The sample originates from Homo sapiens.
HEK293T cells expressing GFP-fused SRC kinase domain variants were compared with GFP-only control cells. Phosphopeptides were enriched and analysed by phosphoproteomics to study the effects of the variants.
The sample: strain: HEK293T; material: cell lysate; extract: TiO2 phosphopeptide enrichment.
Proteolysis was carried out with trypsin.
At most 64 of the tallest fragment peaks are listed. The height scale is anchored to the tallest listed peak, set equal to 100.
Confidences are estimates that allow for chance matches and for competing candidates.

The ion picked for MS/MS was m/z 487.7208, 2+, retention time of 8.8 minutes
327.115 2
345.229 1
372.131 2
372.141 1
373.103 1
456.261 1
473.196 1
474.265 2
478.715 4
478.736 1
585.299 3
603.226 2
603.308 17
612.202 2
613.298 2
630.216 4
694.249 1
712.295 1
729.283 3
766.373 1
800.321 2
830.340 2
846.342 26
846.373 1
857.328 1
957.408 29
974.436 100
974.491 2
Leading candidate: KY[Phospho]EEVAR
Certainty: confident, 99%
Modifications: phosphorylation on Y2 | Chemical formula: C39H64N11O16P | Precursor error: +0.0 ppm | Share of listed intensity explained: 77% | Bond coverage: 6 of 6 | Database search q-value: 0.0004
Assignments:
327.115 2 n/a
345.229 1 n/a
372.131 2 b2
372.141 1 n/a
373.103 1 n/a
456.261 1 n/a
473.196 1 n/a
474.265 2 y4
478.715 4 prec-H2O²⁺
478.736 1 n/a
585.299 3 y5-H2O
603.226 2 n/a
603.308 17 y5
612.202 2 b4-H2O
613.298 2 n/a
630.216 4 b4
694.249 1 n/a
712.295 1 n/a
729.283 3 b5
766.373 1 n/a
800.321 2 b6
830.340 2 n/a
846.342 26 y6
846.373 1 n/a
857.328 1 n/a
957.408 29 n/a
974.436 100 prec
974.491 2 n/a